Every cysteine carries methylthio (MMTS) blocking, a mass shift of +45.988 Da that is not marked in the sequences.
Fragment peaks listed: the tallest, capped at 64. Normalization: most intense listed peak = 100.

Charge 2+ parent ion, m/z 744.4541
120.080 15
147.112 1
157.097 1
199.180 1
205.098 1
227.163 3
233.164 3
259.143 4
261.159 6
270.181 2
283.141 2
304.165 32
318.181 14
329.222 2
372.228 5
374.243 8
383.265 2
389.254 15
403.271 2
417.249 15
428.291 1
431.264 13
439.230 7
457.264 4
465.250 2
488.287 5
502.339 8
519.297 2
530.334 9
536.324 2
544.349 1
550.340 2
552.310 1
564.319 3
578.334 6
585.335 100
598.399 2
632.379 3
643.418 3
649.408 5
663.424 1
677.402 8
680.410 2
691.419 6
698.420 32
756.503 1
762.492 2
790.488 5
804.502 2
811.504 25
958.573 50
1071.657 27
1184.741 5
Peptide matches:
1. VGFLLFLLPGQK(fo)K (probable, 85%)
Cleavages seen: 10 of 12
Stretches of unproven order: V1-G2, Q11-K12
Matched peaks:
120.080 15 imm F
147.112 1 y1
157.097 1 b2
199.180 1 unassigned
205.098 1 int(GF)
227.163 3 unassigned
233.164 3 int(FL-CO)
259.143 4 unassigned
261.159 6 int(FL)
270.181 2 unassigned
283.141 2 int(PGQ)
304.165 32 b3
318.181 14 int(GFL)
329.222 2 unassigned
372.228 5 unassigned
374.243 8 int(FLL)
383.265 2 unassigned
389.254 15 a4
403.271 2 unassigned
417.249 15 b4
428.291 1 unassigned
431.264 13 y3
439.230 7 int(PGQK(fo))
457.264 4 unassigned
465.250 2 unassigned
488.287 5 y4
502.339 8 a5
519.297 2 unassigned
530.334 9 b5
536.324 2 unassigned
544.349 1 unassigned
550.340 2 unassigned
552.310 1 unassigned
564.319 3 unassigned
578.334 6 unassigned
585.335 100 y5
598.399 2 unassigned
632.379 3 unassigned
643.418 3 unassigned
649.408 5 a6
663.424 1 unassigned
677.402 8 b6
680.410 2 unassigned
691.419 6 unassigned
698.420 32 y6
756.503 1 unassigned
762.492 2 a7
790.488 5 b7
804.502 2 unassigned
811.504 25 y7
958.573 50 y8
1071.657 27 y9
1184.741 5 y10

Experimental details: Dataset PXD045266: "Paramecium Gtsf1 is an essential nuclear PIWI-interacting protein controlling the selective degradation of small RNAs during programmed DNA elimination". Sample organism: Paramecium triaurelia. Experimental condition: strain: 51; material: whole cells; time: about 1.5 h before onset of autogamy; extract: anti-FLAG immunoprecipitation. Cleaved with trypsin. Acquired on LTQ Orbitrap Elite.